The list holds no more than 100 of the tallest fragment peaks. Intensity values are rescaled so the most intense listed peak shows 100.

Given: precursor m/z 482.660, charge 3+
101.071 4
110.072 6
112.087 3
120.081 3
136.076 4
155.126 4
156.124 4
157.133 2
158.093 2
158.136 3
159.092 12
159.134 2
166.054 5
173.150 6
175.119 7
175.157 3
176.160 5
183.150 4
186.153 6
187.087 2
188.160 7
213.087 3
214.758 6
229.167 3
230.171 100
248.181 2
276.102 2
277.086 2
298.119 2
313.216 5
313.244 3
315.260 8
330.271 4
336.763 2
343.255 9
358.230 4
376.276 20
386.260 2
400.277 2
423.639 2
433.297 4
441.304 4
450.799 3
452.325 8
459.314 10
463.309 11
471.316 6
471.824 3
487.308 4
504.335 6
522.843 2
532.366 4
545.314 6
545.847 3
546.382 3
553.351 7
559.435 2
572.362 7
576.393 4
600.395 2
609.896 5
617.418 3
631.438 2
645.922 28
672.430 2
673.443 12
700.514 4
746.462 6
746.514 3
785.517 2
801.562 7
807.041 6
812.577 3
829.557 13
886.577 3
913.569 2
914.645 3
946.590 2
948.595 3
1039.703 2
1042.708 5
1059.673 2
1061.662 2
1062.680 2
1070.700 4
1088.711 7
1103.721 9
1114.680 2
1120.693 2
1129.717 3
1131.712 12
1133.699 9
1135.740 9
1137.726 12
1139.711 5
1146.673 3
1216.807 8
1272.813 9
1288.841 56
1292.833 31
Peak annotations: 376.276 (y1 +K[+229.1629]) | 433.297 (y2 +G) | 546.382 (y3 +I) | 617.418 (y4 +A) | 746.462 (y5 +E) | 1103.721 (y6 +K[+229.1629]) | 343.255 (b1 +[+229.1629]-I) | 700.514 (b2 +K[+229.1629]) | 829.557 (b3 +E) | 450.799 (b4++ +A) | 1070.700 (b6 +IG) | 600.395 (y4-NH3) | 315.260 (a1) | 801.562 (a3) | 1042.708 (a6) | 230.171 (cleaved tag)
Plausible peptides:
1) [+229.1629]-IK[+229.1629]EAIGK[+229.1629]: 90%
Chemical formula: C58[13C]12H123N12[15N]3O16 | Monoisotopic mass: 1444.9586 Da | Matched intensity: 30% | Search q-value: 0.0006 | Species: Homo sapiens | Measured neutral mass: 1444.958 Da

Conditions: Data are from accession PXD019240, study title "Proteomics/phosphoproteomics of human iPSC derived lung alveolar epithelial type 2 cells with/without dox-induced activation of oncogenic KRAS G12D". The sample was sourced from Homo sapiens. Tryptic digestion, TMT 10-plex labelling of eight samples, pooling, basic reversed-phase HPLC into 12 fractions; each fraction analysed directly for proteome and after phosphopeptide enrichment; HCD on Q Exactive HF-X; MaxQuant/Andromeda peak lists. Digestion: trypsin. The spectra were recorded on Q Exactive HF-X. Where isotope peaks gave a fragment's charge, it was converted to its singly charged m/z.